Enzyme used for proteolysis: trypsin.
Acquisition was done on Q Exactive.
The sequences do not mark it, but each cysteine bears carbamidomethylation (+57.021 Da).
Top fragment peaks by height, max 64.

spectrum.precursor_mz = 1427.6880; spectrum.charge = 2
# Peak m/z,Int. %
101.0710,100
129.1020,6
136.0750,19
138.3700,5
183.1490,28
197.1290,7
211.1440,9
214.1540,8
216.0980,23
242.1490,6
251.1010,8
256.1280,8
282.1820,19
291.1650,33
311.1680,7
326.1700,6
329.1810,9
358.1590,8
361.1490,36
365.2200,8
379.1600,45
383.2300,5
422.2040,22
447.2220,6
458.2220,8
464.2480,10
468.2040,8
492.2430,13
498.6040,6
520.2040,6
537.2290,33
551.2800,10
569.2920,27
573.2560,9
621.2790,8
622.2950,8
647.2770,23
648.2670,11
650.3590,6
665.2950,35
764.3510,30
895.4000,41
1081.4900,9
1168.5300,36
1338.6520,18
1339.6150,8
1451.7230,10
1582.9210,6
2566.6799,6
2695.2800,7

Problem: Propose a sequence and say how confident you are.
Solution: YSQIEDPLATADVLGISSVMVQDMSGK
Probability correct: 0.99

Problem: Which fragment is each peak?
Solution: y3 291.1650 | y4 422.2040 | y5 537.2290 | y6 665.2950 | y7 764.3510 | y8 895.4000 | y10 1081.4900 | y11 1168.5300 | y13 1338.6520 | y14 1451.7230 | b2 251.1010 | b3 379.1600 | b4 492.2430 | b5 621.2790 | y1-H2O 129.1020 | y5-NH3 520.2040 | y6-H2O 647.2770 | y6-NH3 648.2670 | b3-H2O 361.1490 | a4 464.2480 | internal PL-CO 183.1490 | internal PL 211.1440 | internal QI-CO 214.1540 | internal SQ 216.0980 | internal QI 242.1490 | internal PLA 282.1820 | internal SQI-H2O 311.1680 | internal DPL 326.1700 | internal SQI 329.1810 | internal IED 358.1590 | internal PLAT 383.2300 | internal SQIE 458.2220 | internal PLATAD 569.2920 | imm Q 101.0710 | imm Y 136.0750

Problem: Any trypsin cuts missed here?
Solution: Missed cleavages: none.

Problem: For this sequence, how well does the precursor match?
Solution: Expected m/z 1427.6961; deviation -5.7 ppm.